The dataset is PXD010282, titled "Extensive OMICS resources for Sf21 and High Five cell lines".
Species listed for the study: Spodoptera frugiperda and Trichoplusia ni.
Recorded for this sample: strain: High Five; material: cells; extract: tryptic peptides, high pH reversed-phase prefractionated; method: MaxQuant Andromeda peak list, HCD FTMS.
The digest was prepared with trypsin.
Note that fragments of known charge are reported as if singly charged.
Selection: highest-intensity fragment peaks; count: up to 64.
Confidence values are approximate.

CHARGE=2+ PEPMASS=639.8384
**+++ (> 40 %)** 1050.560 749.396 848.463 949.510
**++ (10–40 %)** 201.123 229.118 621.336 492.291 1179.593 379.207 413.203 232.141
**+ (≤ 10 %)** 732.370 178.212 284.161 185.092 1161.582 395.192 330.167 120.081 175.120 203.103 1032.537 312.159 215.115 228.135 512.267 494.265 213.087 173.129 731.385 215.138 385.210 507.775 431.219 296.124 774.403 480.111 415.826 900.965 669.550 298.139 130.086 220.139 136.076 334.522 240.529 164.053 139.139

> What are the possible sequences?
VQ[+0.9840]TTVQEIFGR [0.99]

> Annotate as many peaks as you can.
175.120: y1, 232.141: y2, 379.207: y3, 492.291: y4, 621.336: y5, 749.396: y6, 848.463: y7, 949.510: y8, 1050.560: y9, 1179.593: y10, 229.118: b2, 330.167: b3, 431.219: b4, 215.115: y2-NH3, 731.385: y6-H2O, 732.370: y6-NH3, 1161.582: y10-H2O, 312.159: b3-H2O, 413.203: b4-H2O, 201.123: a2, 185.092: TT-H2O internal, 203.103: TT internal, 228.135: VQ internal, 120.081: F immonium

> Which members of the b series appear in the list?
b2, b3 and b4.

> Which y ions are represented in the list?
y1, y2, y3, y4, y5, y6, y7, y8, y9 and y10.

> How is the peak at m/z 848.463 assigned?
The identity of the m/z 848.463 peak is y7: the last 7 residues (VQEIFGR), charge 1+.